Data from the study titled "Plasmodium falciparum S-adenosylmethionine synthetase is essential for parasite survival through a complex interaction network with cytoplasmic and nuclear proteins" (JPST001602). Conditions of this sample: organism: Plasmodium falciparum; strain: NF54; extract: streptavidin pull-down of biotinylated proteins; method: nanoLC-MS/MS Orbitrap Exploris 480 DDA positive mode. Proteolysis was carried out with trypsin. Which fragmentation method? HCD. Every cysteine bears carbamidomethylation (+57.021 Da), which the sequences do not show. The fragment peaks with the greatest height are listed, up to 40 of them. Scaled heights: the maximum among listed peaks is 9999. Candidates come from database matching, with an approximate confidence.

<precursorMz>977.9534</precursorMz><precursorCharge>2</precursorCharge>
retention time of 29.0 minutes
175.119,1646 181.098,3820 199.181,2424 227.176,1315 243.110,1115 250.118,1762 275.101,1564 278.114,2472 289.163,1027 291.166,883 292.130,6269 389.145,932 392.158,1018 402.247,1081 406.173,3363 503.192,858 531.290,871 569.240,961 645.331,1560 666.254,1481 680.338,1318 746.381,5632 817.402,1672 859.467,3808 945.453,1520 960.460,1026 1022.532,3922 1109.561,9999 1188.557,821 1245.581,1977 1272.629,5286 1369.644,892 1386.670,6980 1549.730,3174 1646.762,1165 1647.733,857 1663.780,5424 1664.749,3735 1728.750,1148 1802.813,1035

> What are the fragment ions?
mz,ion
175.119,y1
243.110,int. QN
250.118,int. NY-CO
275.101,b2-NH3
278.114,int. NY
289.163,y2
292.130,b2
389.145,b3-NH3
392.158,int. NYN
402.247,y3
406.173,b3
531.290,y4
569.240,b4
645.331,y5
666.254,b5-NH3
746.381,y6
859.467,y7
1022.532,y8
1109.561,y9
1272.629,y10
1369.644,y11-NH3
1386.670,y11
1549.730,y12
1646.762,y13-NH3
1663.780,y13

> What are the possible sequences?
  YQNYNYSYITNEINR (prob. 0.99)

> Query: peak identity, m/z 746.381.
For m/z 746.381, the assignment is y6: the last 6 residues (TNEINR), charge 1+.